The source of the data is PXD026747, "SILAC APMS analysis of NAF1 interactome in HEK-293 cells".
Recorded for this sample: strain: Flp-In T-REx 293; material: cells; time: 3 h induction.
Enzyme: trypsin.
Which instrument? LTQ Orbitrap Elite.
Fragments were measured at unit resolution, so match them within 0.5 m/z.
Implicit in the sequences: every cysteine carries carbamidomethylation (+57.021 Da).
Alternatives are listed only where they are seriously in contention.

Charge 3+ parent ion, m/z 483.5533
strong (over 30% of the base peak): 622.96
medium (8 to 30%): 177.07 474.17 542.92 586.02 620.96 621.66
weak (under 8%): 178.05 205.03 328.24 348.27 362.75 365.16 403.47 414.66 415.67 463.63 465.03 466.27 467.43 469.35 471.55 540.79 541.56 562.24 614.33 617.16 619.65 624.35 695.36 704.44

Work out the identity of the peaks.
* 695.36 = y5
* 542.92 = y8++
* 622.96 = y9++
* 415.67 = y9+++
* 205.03 = b2
* 365.16 = b3
* 177.07 = a2

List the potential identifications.
GFCFLEYEDHK[+4.0251] - 99%

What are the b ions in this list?
b2 and b3.